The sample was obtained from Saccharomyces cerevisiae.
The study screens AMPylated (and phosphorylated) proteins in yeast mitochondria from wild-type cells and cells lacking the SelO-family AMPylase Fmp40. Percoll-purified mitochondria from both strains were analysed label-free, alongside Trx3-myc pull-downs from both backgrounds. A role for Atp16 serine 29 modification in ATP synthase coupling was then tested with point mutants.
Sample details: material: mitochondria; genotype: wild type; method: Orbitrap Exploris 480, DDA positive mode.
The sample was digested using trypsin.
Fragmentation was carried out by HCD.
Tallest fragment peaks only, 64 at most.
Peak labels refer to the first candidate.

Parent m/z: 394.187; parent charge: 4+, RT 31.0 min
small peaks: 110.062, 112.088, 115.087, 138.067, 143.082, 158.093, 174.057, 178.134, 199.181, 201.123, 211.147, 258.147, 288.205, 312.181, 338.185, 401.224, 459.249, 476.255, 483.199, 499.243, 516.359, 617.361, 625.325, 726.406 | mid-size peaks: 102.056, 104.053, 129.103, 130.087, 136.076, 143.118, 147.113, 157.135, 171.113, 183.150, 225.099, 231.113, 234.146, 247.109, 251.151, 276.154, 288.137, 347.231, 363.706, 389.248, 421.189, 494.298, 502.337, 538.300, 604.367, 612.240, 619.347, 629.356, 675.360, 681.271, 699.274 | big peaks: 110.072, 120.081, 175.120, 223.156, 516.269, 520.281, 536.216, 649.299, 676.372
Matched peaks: 102.06 (a(1)), 104.05 (imm. M), 110.07 (imm. H), 112.09 (imm. R-NH3), 120.08 (imm. F), 143.12 (IG-CO internal), 158.09 (y(1)-NH3), 171.11 (IG internal), 175.12 (y(1)), 183.15 (PI-CO internal), 211.15 (PI internal), 225.10 (SH internal), 312.18 (y(2)), 363.71 (y(6)++), 459.25 (y(3)), 483.20 (b(4)-H2O), 499.24 (y(4)-NH3), 516.27 (y(4)), 612.24 (b(5)-H2O), 629.36 (y(5)), 699.27 (b(6)-H2O), 726.41 (y(6))
Proposed sequence: EFSHESMPIGFHR (prob. 99%)
Modifications: none
Theoretical neutral mass: 1572.7143 Da
Share of listed intensity explained: 45%
Backbone bonds with an ion: 6 of 12
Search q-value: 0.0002
From protein: Glutamyl-tRNA(Gln) amidotransferase subunit A, mitochondrial (HER2, Q03557)
Position in protein: 242-254
Taxon: Saccharomyces cerevisiae
Order not shown by the fragments: E1-M7